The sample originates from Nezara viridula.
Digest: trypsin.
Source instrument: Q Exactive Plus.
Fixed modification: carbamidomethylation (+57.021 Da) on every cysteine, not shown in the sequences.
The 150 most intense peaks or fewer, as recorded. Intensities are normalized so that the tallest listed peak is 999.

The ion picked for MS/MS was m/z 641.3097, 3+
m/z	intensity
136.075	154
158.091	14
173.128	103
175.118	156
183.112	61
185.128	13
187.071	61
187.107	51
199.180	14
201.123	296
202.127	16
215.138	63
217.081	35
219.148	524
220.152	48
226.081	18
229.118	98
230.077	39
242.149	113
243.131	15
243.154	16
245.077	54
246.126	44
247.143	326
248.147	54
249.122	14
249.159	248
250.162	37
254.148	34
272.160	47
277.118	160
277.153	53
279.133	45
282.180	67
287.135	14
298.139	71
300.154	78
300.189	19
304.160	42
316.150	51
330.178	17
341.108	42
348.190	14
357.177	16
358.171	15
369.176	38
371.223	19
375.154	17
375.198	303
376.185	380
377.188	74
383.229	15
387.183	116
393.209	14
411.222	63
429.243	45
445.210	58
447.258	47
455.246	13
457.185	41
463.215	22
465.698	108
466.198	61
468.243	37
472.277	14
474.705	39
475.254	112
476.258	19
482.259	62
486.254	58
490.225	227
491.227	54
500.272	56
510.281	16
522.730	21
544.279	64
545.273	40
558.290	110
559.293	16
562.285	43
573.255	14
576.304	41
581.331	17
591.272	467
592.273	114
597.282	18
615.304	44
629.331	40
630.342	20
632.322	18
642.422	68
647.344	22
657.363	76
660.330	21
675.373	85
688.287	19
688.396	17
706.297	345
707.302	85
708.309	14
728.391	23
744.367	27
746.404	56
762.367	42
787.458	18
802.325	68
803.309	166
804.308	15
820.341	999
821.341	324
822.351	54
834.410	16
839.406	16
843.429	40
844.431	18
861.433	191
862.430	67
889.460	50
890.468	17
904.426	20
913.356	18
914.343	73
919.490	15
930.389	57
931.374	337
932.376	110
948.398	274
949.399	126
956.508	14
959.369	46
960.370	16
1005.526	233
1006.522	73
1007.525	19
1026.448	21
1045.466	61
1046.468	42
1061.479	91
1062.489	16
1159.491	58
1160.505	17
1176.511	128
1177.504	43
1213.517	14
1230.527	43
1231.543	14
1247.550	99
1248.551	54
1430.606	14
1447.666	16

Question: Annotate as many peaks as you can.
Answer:
175.118,y1
304.160,y2
375.198,y3
490.225,y4
591.272,y5
706.297,y6
820.341,y7
948.398,y8
474.705,y8++
1061.479,y9
1176.511,y10
1247.550,y11
1447.666,y13
247.143,b2
376.185,b3
475.254,b4
562.285,b5
675.373,b6
746.404,b7
861.433,b8
158.091,y1-NH3
287.135,y2-NH3
573.255,y5-H2O
688.287,y6-H2O
802.325,y7-H2O
803.309,y7-NH3
930.389,y8-H2O
931.374,y8-NH3
465.698,y8-H2O++
522.730,y9-NH3++
1159.491,y10-NH3
1230.527,y11-NH3
544.279,b5-H2O
657.363,b6-H2O
728.391,b7-H2O
843.429,b8-H2O
956.508,b9-H2O
219.148,a2
348.190,a3
447.258,a4
173.128,internal SL-CO
183.112,internal SL-H2O
185.128,internal LA
187.071,internal AD
187.107,internal VS
201.123,internal SL
217.081,internal DT
229.118,internal EV
230.077,internal ND
242.149,internal LQ
249.122,internal FE-CO
254.148,internal SLA-H2O
272.160,internal SLA
277.118,internal FE
282.180,internal VSL-H2O
298.139,internal EVS-H2O
300.154,internal LAD
300.189,internal VSL
316.150,internal EVS
357.177,internal DLQ
387.183,internal SLAD
463.215,internal FEVS
202.127,internal SL isotope
220.152,a2 isotope
243.154,internal LQ isotope
248.147,b2 isotope
377.188,b3 isotope
466.198,y8-H2O++ isotope
476.258,b4 isotope
491.227,y4 isotope
592.273,y5 isotope
707.302,y6 isotope
708.309,y6 2nd isotope
804.308,y7-NH3 isotope
821.341,y7 isotope
822.351,y7 2nd isotope
844.431,b8-H2O isotope
862.430,b8 isotope
932.376,y8-NH3 isotope
949.399,y8 isotope
1062.489,y9 isotope
1248.551,y11 isotope

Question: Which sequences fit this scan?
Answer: VFEVSLADLQNDTDAER
How sure: 0.99

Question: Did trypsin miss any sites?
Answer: It has none.